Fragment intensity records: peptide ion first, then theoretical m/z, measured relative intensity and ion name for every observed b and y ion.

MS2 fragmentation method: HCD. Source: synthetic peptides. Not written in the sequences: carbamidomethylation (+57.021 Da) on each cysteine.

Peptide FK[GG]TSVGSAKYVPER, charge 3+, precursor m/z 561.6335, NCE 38
175.119 300 y1
304.162 30 y2
390.214 70 b2
396.224 50 y6^2+
401.214 659 y3
431.743 20 y7^2+
475.259 40 y8^2+
491.261 70 b3
500.283 440 y4
503.769 140 y9^2+
553.304 110 y10^2+
596.820 150 y11^2+
647.344 270 y12^2+
663.346 999 y5
677.362 30 b5
734.383 20 b6
768.412 30 y13^2+
791.441 330 y6
862.478 150 y7
892.452 20 b8
949.510 120 y8
1006.532 440 y9
1105.600 90 y10
1192.632 90 y11
1293.680 60 y12

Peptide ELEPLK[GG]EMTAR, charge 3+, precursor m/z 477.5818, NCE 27
174.106 10 y3^2+
175.119 90 y1
239.626 10 y4^2+
243.134 100 b2
246.156 100 y2
347.204 470 y3
425.216 310 y6^2+
478.244 559 y4
481.758 110 y7^2+
530.284 999 y8^2+
582.313 240 b5
594.806 30 y9^2+
607.287 639 y5
849.425 120 y6
962.509 40 y7
1059.562 10 y8

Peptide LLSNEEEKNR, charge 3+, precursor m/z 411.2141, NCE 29
175.119 130 y1
227.175 100 b2
289.162 150 y2
338.175 10 y5^2+
402.696 240 y6^2+
417.257 170 y3
459.717 210 y7^2+
503.233 999 y8^2+
546.299 310 y4
559.775 360 y9^2+
675.342 440 y5
804.385 300 y6
918.428 90 y7
1005.460 40 y8

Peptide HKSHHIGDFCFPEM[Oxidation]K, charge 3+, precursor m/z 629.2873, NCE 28
147.113 166 y1
266.161 153 b2
294.148 236 y2
314.159 555 b5^2+
370.701 999 b6^2+
399.212 55 b7^2+
456.725 347 b8^2+
490.252 153 b4
520.244 416 y4
530.260 166 b9^2+
610.275 278 b10^2+
627.311 153 b5
630.275 83 y10^2+
667.312 153 y5
683.809 402 b11^2+
698.805 166 y11^2+
732.336 69 b12^2+
767.334 125 y12^2+
796.857 416 b13^2+
810.850 361 y13^2+
827.343 83 y6
870.375 55 b14^2+
874.898 208 y14^2+
974.411 139 y7
1089.438 97 y8
1146.459 389 y9
1259.543 83 y10

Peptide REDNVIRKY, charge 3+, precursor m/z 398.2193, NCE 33
182.081 80 y1
286.151 110 b2
290.184 60 y4^2+
310.176 70 y2
339.719 40 y5^2+
396.740 20 y6^2+
401.178 679 b3
442.241 70 b7^2+
466.277 300 y3
506.288 150 b8^2+
515.221 999 b4
579.361 939 y4
614.289 140 b5
678.430 100 y5
727.373 20 b6

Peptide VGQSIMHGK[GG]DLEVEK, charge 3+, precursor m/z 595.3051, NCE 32
147.113 320 y1
157.097 150 b2
276.155 170 y2
285.156 70 b3
375.224 90 y3
504.266 130 y4
584.801 230 y9^2+
617.350 140 y5
650.322 190 y10^2+
705.346 80 b12^2+
706.864 220 y11^2+
732.377 100 y6
750.380 500 y12^2+
810.393 70 b8
814.409 120 y13^2+
842.920 999 y14^2+
1031.537 260 y8
1168.596 180 y9
1299.636 70 y10

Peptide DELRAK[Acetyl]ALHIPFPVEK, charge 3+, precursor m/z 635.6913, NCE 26
147.113 70 y1
276.155 60 y2
358.703 30 y6^2+
413.725 20 b7^2+
470.267 20 b8^2+
472.277 130 y4
483.774 60 y8^2+
538.796 999 b9^2+
595.338 549 b10^2+
619.345 20 y5
716.398 779 y6
717.399 320 b12^2+
815.459 130 b14^2+
826.442 60 b7
829.482 130 y7
879.981 150 b15^2+
939.526 210 b8
966.541 40 y8
1076.585 50 b9
1189.669 90 b10